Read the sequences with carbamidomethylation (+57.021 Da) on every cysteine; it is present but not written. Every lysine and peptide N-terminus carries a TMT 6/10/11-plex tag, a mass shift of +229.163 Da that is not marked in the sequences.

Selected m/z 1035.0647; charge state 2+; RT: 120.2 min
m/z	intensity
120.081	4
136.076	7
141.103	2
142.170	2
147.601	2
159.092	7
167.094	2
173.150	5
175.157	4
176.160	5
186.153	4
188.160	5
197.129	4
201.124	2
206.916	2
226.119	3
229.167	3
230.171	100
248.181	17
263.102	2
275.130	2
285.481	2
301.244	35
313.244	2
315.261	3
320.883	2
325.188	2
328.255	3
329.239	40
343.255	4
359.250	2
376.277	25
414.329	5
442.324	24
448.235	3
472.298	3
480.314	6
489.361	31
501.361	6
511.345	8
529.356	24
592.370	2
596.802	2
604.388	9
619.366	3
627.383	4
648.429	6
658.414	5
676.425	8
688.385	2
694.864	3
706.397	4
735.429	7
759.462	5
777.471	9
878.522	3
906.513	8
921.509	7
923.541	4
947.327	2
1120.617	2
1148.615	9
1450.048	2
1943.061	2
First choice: VLSFTEQNWMDLK, almost certain
Modified residues: only the fixed ones
Molecular formula: C89[13C]8H151N19[15N]2O26S
Theoretical neutral mass: 2068.1069 Da
Precursor mass error: +3.8 ppm
Explained intensity: 75%
Protein match: Sushi domain-containing protein 2 (Susd2, Q9DBX3)
Position in protein: 532-544
Protein's organism: Mus musculus
Measured neutral mass: 2068.115 Da
Order not fixed by the main ion series: Q7-N8
Labelled peaks: 120.08 -> Imm-F | 159.09 -> Imm-W | 201.12 -> int LS | 230.17 -> tag ion | 301.24 -> a1 | 329.24 -> b1 | 359.25 -> y1-17 | 376.28 -> y1 | 414.33 -> a2 | 442.32 -> b2 | 489.36 -> y2 | 501.36 -> a3 | 511.35 -> b3-18 | 529.36 -> b3 | 604.39 -> y3 | 648.43 -> a4 | 658.41 -> b4-18 | 676.43 -> b4 | 735.43 -> y4 | 759.46 -> b5-18 | 777.47 -> b5 | 878.52 -> a6 | 906.51 -> b6 | 921.51 -> y5 | 1120.62 -> a8 | 1148.62 -> b8

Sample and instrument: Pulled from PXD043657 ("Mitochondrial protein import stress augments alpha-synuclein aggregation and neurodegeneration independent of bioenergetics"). Source species: Mus musculus. Sample conditions: material: spinal cord, Triton X-100 insoluble fraction; extract: 0.5% Triton X-100 insoluble fraction. Enzyme: trypsin. Spectra from Orbitrap Fusion Lumos.